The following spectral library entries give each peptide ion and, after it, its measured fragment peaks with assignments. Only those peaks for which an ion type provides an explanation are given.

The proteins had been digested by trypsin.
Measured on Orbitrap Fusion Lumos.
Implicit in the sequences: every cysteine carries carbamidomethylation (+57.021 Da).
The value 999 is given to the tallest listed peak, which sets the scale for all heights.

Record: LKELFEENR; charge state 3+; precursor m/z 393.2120
102.055 ... 215 "E immonium"
112.086 ... 41 "R-17 immonium"
120.081 ... 999 "F immonium"
158.092 ... 49 "y1-17"
175.119 ... 296 "y1"
215.139 ... 89 "int. EL-28"
242.186 ... 81 "b2"
243.134 ... 55 "int. EL"
244.093 ... 34 "int. EN"
272.134 ... 198 "y2-17"
289.161 ... 385 "y2"
343.232 ... 131 "a3"
353.220 ... 47 "b3-18"
371.229 ... 245 "b3"
400.194 ... 119 "y3-18"
401.181 ... 55 "y3-17"
418.203 ... 567 "y3"
484.308 ... 80 "b4"
529.234 ... 451 "y4-18"
547.244 ... 581 "y4"
694.315 ... 75 "y5"
807.401 ... 45 "y6"
918.425 ... 60 "y7-18"
936.445 ... 46 "y7"
Estimated confidence: firm, 99%